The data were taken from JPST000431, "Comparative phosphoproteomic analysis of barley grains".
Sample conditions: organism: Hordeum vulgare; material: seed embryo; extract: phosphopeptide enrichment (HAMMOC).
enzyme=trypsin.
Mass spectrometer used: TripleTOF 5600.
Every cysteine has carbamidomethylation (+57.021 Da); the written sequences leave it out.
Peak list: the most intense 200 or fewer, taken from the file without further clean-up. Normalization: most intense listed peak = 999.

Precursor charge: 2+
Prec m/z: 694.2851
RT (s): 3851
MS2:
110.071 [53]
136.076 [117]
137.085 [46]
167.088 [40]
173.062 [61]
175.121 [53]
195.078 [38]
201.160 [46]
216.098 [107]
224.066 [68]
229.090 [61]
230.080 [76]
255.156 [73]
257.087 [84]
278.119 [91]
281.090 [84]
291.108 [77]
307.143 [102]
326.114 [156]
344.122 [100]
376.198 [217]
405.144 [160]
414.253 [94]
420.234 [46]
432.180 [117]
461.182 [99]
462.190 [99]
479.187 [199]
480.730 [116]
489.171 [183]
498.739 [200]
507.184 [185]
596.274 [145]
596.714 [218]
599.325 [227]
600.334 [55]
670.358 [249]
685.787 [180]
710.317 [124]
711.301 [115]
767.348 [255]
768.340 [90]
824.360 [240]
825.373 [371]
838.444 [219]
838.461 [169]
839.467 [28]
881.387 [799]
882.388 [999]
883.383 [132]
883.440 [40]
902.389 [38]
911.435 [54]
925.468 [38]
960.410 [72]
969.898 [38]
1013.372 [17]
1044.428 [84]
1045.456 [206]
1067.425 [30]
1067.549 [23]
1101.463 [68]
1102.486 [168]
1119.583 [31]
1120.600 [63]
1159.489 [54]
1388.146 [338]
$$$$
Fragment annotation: 881.387 y11, 767.348 y9, 824.360 y10, 376.198 y4, 479.187 a6, 507.184 b6, 489.171 b6-H2O, 326.114 b5-H2O, 596.274 y6, 710.317 y8, 136.076 imm Y, 344.122 b5, 230.080 b3, 1101.463 y13, 175.121 y1
Possible peptides: {"DGGGGYGGGGGGYGGSR": "99%"}
Molecular formula: C55H78N20O23
Error: +0.6 ppm
Neutral mass: 1386.556 Da